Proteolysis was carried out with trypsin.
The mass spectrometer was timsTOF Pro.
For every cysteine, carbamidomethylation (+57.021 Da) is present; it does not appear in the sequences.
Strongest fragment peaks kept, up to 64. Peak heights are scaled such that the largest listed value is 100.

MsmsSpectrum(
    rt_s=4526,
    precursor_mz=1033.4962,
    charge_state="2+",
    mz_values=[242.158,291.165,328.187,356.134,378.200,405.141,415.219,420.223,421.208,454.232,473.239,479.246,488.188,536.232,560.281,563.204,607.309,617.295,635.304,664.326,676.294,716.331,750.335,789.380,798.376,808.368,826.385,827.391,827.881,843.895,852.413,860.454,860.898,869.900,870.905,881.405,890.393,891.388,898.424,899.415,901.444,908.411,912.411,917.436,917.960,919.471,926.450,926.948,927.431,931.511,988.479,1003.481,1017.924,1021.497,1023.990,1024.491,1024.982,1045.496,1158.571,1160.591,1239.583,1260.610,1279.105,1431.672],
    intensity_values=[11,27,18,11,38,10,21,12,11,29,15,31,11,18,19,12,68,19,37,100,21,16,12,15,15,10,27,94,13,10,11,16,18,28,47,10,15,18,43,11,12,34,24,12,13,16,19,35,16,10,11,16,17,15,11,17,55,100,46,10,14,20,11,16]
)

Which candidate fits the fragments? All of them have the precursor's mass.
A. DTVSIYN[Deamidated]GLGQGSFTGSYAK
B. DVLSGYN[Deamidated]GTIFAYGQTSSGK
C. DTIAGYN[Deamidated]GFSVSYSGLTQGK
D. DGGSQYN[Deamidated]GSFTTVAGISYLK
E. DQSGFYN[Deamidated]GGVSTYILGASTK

Answer B: DVLSGYN[Deamidated]GTIFAYGQTSSGK. Series b and y, matched ions: 3 for A, 21 for B, 0 for C, 0 for D and 0 for E.

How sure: 0.95
Matched peaks:
291.165,y3
328.187,b3
378.200,y4
415.219,b4
421.208,int. LSGY
454.232,b5-H2O
479.246,y5
607.309,y6
617.295,b6-H2O
635.304,b6
664.326,y7
716.331,y14²⁺
750.335,b7
826.385,y16²⁺
827.391,y8
860.898,y17-H2O²⁺
869.900,y17²⁺
881.405,y9-NH3
890.393,b9-H2O
891.388,b9-NH3
898.424,y9
908.411,b9
917.436,y18-H2O²⁺
926.450,y18²⁺
926.948,y18²⁺ iso1
1003.481,b10-H2O
1021.497,b10
1024.491,prec-H2O²⁺
1024.982,prec-NH3²⁺
1045.496,y10
1158.571,y11
1239.583,b12
1431.672,y14